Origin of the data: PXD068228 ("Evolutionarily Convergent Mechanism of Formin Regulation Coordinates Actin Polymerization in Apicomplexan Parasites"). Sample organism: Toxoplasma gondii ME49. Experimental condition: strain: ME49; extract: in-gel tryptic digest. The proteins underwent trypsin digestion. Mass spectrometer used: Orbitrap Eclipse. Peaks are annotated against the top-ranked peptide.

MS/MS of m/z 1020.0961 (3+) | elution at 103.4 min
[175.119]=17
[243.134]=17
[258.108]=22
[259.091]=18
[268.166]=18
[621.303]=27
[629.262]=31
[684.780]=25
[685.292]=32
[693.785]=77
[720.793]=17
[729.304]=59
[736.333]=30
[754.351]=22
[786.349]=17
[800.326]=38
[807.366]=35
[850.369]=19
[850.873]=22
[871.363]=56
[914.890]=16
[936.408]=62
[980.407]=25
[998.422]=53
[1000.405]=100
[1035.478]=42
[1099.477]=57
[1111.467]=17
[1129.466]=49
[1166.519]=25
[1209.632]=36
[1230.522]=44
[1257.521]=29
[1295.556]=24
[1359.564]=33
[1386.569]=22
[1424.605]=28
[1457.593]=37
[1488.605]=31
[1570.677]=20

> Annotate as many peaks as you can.
175.119: y1+ +R, 685.292: y5+, 800.326: y6+ +D, 871.363: y7+ +A, 1000.405: y8+ +E, 1099.477: y9+ +V, 1230.522: y10+ +M, 1359.564: y11+ +E, 1488.605: y12+ +E, 754.351: b8+, 998.422: b10+ +ED, 1129.466: b11+ +M, 1257.521: b12+ +Q, 629.262: b12++, 1386.569: b13+ +E, 693.785: b13++, 1457.593: b14+ +A, 729.304: b14++, 1570.677: b15+ +L, 850.369: b16++ +E, 914.890: b17++ +E, 980.407: b18++ +M, 807.366: y7-CH4SO+, 936.408: y8-CH4SO+, 1035.478: y9-CH4SO+, 1166.519: y10-CH4SO+, 1295.556: y11-CH4SO+, 1424.605: y12-CH4SO+, 621.303: b7-H2O+, 736.333: b8-H2O+, 1111.467: b11-H2O+, 684.780: b13-H2O++, 720.793: b14-NH3++, 243.134: internal LE, 258.108: internal QE, 259.091: internal EE, 850.873: b16++ M+1

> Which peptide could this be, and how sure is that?
EGGRPAADEDMQEALEEMVEADEM[Oxidation]YAR
Confidence: very high

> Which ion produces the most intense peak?
m/z: 1000.405 | Ion: y8+ | Description: the last 8 residues (EADEMYAR), charge 1+

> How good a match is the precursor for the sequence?
By calculation the m/z is 1020.0952, which means an error of +0.9 ppm.